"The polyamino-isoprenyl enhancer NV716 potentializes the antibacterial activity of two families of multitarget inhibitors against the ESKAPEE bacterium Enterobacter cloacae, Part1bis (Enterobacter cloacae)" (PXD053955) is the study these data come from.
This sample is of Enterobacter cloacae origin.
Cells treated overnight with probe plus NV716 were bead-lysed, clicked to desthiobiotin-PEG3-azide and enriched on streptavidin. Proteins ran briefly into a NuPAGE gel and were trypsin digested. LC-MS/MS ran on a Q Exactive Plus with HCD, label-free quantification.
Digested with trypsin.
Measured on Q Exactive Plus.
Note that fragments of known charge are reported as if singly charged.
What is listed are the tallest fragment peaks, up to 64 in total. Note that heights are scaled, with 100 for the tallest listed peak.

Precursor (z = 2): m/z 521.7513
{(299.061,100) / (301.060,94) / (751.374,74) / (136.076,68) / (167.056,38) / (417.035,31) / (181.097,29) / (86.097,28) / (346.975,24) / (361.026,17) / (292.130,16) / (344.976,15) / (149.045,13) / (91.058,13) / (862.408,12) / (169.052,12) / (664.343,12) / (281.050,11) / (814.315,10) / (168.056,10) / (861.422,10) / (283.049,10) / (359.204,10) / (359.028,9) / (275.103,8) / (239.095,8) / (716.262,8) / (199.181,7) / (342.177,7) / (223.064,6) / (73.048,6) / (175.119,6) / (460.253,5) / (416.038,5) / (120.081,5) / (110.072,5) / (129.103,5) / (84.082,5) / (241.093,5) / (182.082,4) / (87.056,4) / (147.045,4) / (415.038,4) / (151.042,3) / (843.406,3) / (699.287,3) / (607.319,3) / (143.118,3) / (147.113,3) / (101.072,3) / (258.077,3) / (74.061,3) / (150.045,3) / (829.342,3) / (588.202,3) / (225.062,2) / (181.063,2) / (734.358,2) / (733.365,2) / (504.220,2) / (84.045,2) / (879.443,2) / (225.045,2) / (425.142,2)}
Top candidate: YQSGFTPSR 99%
Formula: C46H67N13O15
Monoisotopic mass: 1041.4880 Da
Bond coverage: 6 of 8
Neutral mass: 1041.488 Da
Residues whose order the peaks leave open: Y1-Q2, P7-S8
Assignments:
{(299.061,100) (unassigned) / (301.060,94) (unassigned) / (751.374,74) (y7) / (136.076,68) (Imm-Y) / (167.056,38) (unassigned) / (417.035,31) (unassigned) / (181.097,29) (unassigned) / (86.097,28) (unassigned) / (346.975,24) (unassigned) / (361.026,17) (unassigned) / (292.130,16) (b2) / (344.976,15) (unassigned) / (149.045,13) (unassigned) / (91.058,13) (unassigned) / (862.408,12) (y8-NH3) / (169.052,12) (unassigned) / (664.343,12) (y6) / (281.050,11) (unassigned) / (814.315,10) (unassigned) / (168.056,10) (unassigned) / (861.422,10) (y8-H2O) / (283.049,10) (unassigned) / (359.204,10) (y3) / (359.028,9) (unassigned) / (275.103,8) (b2-NH3) / (239.095,8) (unassigned) / (716.262,8) (unassigned) / (199.181,7) (unassigned) / (342.177,7) (y3-NH3) / (223.064,6) (unassigned) / (73.048,6) (unassigned) / (175.119,6) (y1) / (460.253,5) (y4) / (416.038,5) (unassigned) / (120.081,5) (Imm-F) / (110.072,5) (unassigned) / (129.103,5) (unassigned) / (84.082,5) (unassigned) / (241.093,5) (unassigned) / (182.082,4) (unassigned) / (87.056,4) (unassigned) / (147.045,4) (unassigned) / (415.038,4) (unassigned) / (151.042,3) (unassigned) / (843.406,3) (unassigned) / (699.287,3) (unassigned) / (607.319,3) (y5) / (143.118,3) (unassigned) / (147.113,3) (unassigned) / (101.072,3) (Imm-Q) / (258.077,3) (unassigned) / (74.061,3) (Imm-T) / (150.045,3) (unassigned) / (829.342,3) (unassigned) / (588.202,3) (unassigned) / (225.062,2) (unassigned) / (181.063,2) (unassigned) / (734.358,2) (unassigned) / (733.365,2) (y7-H2O) / (504.220,2) (unassigned) / (84.045,2) (Imm-Q-NH3) / (879.443,2) (unassigned) / (225.045,2) (unassigned) / (425.142,2) (unassigned)}